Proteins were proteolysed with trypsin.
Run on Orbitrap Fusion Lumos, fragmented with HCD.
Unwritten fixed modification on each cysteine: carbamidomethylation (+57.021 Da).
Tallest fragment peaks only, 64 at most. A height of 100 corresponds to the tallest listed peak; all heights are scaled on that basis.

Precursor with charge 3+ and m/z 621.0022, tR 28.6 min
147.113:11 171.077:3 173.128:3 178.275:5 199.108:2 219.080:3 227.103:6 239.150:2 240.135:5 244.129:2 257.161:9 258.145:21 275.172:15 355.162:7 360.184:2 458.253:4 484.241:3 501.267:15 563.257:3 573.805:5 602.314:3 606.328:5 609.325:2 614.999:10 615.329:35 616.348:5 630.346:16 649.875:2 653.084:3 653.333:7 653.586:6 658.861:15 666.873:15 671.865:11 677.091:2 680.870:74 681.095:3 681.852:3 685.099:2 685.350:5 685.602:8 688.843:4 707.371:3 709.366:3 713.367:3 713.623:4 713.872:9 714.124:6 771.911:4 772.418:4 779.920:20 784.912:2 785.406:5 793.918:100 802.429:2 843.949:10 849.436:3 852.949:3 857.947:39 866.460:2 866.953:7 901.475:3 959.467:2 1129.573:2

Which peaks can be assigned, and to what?
- 147.113: y1
- 199.108: int TP
- 227.103: int PE
- 257.161: y2-H2O
- 258.145: y2-NH3
- 275.172: y2
- 355.162: int PEQ
- 360.184: b5++
- 484.241: y4-NH3
- 501.267: y4
- 563.257: b4
- 573.805: b10++
- 602.314: y5
- 614.999: p-H2O+++
- 615.329: p-NH3+++
- 630.346: b11++
- 649.875: y12++
- 671.865: b12-H2O++
- 680.870: b12++
- 772.418: y7
- 784.912: b14-H2O++
- 785.406: b14-NH3++
- 793.918: b14++
- 843.949: y15-H2O++
- 849.436: b15-NH3++
- 852.949: y15++
- 857.947: b15++
- 959.467: b8-NH3
- 1129.573: b10-NH3

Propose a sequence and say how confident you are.
RYNERISGLGLTPEQK (confidence 99%)

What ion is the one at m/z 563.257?
m/z 563.257: b4, the first 4 residues (RYNE), charge 1+.

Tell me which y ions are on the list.
y1, y2, y4, y5, y7, y12 and y15.